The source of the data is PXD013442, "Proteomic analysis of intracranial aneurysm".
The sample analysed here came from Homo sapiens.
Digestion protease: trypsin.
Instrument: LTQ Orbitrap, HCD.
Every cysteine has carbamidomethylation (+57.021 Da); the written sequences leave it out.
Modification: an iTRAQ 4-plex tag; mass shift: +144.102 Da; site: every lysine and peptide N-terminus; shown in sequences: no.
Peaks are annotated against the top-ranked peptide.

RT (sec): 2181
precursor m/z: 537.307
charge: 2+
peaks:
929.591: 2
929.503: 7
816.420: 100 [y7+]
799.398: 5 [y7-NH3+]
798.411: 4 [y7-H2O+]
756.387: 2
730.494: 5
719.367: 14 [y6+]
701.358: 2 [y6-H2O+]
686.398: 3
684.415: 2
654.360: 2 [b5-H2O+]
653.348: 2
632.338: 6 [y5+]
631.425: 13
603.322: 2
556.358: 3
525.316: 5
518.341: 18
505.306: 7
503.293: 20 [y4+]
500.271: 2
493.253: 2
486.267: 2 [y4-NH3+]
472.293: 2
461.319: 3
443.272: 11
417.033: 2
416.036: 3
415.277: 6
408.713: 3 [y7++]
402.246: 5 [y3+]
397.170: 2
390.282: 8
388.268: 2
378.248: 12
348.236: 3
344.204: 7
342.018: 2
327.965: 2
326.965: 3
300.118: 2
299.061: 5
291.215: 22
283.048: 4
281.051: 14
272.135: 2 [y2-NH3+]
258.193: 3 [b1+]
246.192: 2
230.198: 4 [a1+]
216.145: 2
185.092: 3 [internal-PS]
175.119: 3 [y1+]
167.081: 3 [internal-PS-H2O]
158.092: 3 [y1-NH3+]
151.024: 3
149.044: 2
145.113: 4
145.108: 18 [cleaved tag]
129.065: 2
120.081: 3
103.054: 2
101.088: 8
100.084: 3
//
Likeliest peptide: IPSETLNR
Estimated confidence: high
Runners-up: none found
Mods: only the fixed ones | Molecular formula: C43[13C]3H80N13[15N]O15 | Explained intensity: 48% | Bond coverage: 6 of 7 | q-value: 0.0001 | Observed mass: 1072.599 Da